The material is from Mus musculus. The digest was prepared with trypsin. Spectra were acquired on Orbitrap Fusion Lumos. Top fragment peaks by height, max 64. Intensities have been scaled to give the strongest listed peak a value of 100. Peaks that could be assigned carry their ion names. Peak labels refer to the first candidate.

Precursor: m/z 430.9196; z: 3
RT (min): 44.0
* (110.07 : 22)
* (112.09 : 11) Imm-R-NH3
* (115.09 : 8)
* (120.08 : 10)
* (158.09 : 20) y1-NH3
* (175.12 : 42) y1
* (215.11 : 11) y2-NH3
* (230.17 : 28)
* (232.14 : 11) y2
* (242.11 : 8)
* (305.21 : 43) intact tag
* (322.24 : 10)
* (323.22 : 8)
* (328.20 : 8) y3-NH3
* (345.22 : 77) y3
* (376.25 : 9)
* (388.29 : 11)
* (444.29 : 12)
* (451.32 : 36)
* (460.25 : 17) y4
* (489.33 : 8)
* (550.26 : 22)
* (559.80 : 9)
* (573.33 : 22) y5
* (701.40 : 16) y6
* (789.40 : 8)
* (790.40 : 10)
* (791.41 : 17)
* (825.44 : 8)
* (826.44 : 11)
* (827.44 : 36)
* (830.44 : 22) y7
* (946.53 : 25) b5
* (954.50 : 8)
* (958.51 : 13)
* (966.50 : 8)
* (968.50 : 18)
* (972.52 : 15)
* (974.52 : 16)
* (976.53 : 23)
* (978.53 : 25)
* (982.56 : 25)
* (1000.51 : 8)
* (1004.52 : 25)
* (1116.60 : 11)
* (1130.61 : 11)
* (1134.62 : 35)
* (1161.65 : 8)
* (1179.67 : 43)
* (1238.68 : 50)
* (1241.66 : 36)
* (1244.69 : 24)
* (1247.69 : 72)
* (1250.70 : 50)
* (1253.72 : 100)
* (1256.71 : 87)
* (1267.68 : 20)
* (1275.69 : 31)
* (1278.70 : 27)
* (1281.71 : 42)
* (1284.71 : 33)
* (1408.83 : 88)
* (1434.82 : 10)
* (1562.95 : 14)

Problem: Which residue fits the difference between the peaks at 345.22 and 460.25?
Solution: Spacing 115.03 -> aspartate (D), residue mass 115.03.

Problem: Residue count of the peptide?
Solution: It has 8 residues.

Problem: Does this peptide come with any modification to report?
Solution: Yes, the peptide has a TMTpro tag on the N-terminus.

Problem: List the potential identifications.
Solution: (tmtpro)-REQLDLGR, 0.99

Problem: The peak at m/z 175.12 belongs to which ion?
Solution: The ion observed at m/z 175.12 is y1. It represents the last residue (R), charge 1+.